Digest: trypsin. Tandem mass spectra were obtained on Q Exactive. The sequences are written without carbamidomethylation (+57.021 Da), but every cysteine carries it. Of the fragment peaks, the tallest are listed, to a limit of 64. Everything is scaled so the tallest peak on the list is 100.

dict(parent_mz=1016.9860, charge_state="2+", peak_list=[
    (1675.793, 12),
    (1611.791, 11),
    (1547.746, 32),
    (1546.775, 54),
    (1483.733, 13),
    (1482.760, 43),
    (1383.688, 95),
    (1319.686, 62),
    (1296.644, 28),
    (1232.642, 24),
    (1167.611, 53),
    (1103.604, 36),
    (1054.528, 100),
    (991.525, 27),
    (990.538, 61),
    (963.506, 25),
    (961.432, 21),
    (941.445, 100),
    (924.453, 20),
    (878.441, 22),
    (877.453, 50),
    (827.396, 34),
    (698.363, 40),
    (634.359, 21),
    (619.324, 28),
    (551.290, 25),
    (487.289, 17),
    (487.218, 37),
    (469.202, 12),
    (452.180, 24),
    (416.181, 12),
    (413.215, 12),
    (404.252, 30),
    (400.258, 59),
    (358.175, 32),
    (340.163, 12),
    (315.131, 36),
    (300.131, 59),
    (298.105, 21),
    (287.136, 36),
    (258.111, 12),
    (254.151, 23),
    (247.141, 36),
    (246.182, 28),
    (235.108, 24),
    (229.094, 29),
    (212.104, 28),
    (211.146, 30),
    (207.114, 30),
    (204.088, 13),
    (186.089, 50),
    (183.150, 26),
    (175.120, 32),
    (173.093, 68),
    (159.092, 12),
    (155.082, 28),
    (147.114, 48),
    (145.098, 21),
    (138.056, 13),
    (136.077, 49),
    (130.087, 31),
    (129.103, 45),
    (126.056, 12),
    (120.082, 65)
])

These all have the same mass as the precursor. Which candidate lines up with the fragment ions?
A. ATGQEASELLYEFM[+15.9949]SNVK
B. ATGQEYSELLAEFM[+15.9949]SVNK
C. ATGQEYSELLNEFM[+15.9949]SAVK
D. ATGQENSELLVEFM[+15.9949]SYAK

The answer is C. Looking at matched b and y ions, we get 7 for A, 11 for B, 15 for C and 6 for D.

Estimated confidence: confident
Explained peaks:
120.082 → immonium F
129.103 → y1-H2O
130.087 → y1-NH3
136.077 → immonium Y
145.098 → a2
147.114 → y1
155.082 → b2-H2O
173.093 → b2
186.089 → internal GQ
212.104 → b3-H2O
246.182 → y2
258.111 → internal QE
287.136 → internal TGQ
315.131 → internal GQE
340.163 → b4-H2O
358.175 → b4
404.252 → y4
416.181 → internal TGQE
469.202 → b5-H2O
487.218 → b5
487.289 → y5-CH4SO
551.290 → y5
634.359 → y6-CH4SO
698.363 → y6
827.396 → y7
941.445 → y8
961.432 → b9-H2O
1054.528 → y9
1167.611 → y10
1296.644 → y11
1319.686 → y12-CH4SO
1383.688 → y12
1482.760 → y13-CH4SO
1611.791 → y14-CH4SO
1675.793 → y14